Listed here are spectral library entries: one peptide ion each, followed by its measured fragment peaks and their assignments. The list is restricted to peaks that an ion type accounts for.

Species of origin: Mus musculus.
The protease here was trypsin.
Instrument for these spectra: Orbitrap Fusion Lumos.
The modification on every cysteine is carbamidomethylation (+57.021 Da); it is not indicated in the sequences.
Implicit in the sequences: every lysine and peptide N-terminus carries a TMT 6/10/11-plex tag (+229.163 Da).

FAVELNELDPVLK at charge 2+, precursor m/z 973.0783
230.171 [999] intact tag
685.483 [550] y4
448.277 [464] b2
376.277 [414] y1
676.389 [397] b4
377.240 [368] b1
489.361 [278] y2
547.346 [269] b3
349.245 [165] a1
903.514 [112] b6
1032.558 [107] b7
420.282 [100] a2
789.474 [100] b5
1260.670 [96] b9
519.351 [93] a3
648.393 [87] a4
197.129 [87] int(PV)
120.081 [58] F immonium
169.134 [53] int(PV-CO)
588.430 [46] y3
244.093 [43] int(NE)
357.178 [42] int(ELN)
312.157 [31] int(DPV)
171.113 [31] int(AV)
143.118 [29] int(AV-CO)
201.124 [28] int(VE-CO)
1145.642 [28] b8
229.119 [27] int(VE)
Conf.: almost certain, 99%

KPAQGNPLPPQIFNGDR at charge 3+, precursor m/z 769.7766
527.826 [999] b6²⁺
1043.529 [510] y9
587.430 [281] b1
230.171 [279] intact tag
1054.642 [195] b6
946.476 [186] y8
470.804 [179] b5²⁺
576.352 [152] b7²⁺
175.119 [150] y1
442.293 [124] b4²⁺
226.119 [117] int(PQ)
323.172 [110] int(PPQ)
1026.507 [87] y9-NH3
294.219 [74] b1²⁺
559.435 [72] a1
721.365 [72] y6
436.257 [70] int(LPPQ)
522.269 [61] y9²⁺
608.281 [59] y5
1253.666 [58] y11
378.264 [55] b3²⁺
849.424 [53] y7
339.204 [49] int(PQI)
473.742 [46] y8²⁺
883.579 [41] b4
940.600 [38] b5
1026.648 [36] a6
461.212 [35] y4
1025.519 [33] y9-H2O
444.185 [32] y4-NH3
519.313 [32] b6-NH3²⁺
632.894 [31] b8²⁺
755.520 [31] b3
468.221 [30] int(PAQGN)
120.081 [30] F immonium
583.325 [27] int(PPQIF)
158.093 [27] y1-NH3
347.168 [26] y3
832.398 [25] y7-NH3
Conf.: almost certain, 99%

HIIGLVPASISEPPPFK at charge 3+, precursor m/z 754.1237
230.171 [999] intact tag
620.398 [986] y3
763.504 [874] b5
717.451 [821] y4
359.229 [742] y4²⁺
862.572 [715] b6
650.420 [710] b4
367.230 [543] b1
376.276 [490] y1
814.504 [461] y5
480.314 [420] b2
238.119 [345] int(PAS-H2O)
310.703 [326] y3²⁺
523.345 [304] y2
593.398 [278] b3
735.509 [276] a5
256.130 [230] int(PAS)
120.081 [204] F immonium
169.097 [167] int(PA)
325.714 [148] b4²⁺
141.103 [139] int(PA-CO)
407.756 [129] y5²⁺
834.577 [124] a6
382.256 [117] b5²⁺
452.319 [94] a2
195.113 [86] int(PP)
167.118 [78] int(PP-CO)
339.235 [70] a1
Conf.: almost certain, 99%